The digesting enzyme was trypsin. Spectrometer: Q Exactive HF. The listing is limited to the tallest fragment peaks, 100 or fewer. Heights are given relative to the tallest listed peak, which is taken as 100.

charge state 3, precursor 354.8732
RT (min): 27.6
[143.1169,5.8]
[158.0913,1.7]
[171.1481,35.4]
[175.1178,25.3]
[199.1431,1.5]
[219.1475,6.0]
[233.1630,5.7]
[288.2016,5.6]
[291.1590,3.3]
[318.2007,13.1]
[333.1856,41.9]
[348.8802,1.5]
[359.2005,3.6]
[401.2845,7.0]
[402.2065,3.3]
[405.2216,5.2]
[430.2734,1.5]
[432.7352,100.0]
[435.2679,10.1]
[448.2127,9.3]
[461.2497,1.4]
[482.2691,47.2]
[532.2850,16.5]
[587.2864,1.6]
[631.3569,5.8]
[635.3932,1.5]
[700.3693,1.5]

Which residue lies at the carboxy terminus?
R, arginine.

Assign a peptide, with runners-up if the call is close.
{"VVFLRN(+0.98)TGR": "98%"}

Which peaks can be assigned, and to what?
* 158.0913 = y1-NH3
* 171.1481 = a2
* 175.1178 = y1
* 199.1431 = b2
* 333.1856 = y3
* 359.2005 = y6++
* 432.7352 = y7++
* 448.2127 = y4
* 482.2691 = y8++
* 532.2850 = int. FLRN(+0.98)
* 587.2864 = y5-NH3
* 700.3693 = y6-NH3

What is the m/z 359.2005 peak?
The annotation at m/z 359.2005 is y6++, which stands for the last 6 residues (LRNTGR), charge 2+.

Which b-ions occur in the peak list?
b2.